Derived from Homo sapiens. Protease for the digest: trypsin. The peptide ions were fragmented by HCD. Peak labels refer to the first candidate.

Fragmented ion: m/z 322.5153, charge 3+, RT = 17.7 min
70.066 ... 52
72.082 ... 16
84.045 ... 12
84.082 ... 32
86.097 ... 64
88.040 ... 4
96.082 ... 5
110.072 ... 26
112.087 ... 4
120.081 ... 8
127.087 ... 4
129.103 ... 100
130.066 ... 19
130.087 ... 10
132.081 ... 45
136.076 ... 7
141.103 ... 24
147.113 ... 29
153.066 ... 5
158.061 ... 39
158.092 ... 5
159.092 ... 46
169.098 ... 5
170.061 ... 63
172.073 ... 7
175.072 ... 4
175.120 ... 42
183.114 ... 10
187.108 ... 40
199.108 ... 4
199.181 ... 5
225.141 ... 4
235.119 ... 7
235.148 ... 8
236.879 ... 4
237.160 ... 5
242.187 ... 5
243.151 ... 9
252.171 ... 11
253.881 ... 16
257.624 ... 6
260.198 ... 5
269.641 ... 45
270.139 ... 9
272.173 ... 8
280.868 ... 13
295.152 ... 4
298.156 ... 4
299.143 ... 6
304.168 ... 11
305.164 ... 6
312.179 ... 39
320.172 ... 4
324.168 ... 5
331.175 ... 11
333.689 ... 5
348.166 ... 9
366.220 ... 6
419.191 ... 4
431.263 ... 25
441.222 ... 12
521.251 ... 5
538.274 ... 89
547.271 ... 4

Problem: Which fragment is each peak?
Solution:
mz,ion
175.120,y1
312.179,y2
441.222,y3
538.274,y4
269.641,y4^2+
333.689,y5^2+
158.092,y1-17
295.152,y2-17
521.251,y4-17
272.173,a2
70.066,imm. P
84.045,imm. E-18
84.082,imm. K-17
86.097,imm. L/I
110.072,imm. H
112.087,imm. R-17
159.092,imm. W

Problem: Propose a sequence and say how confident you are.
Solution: WLKPEHR
Conf.: near certain
Competing matches: none

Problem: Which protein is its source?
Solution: Aldehyde dehydrogenase family 16 member A1 (ALDH16A1, Q8IZ83), residues 48 to 54.

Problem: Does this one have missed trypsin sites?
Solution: None were missed.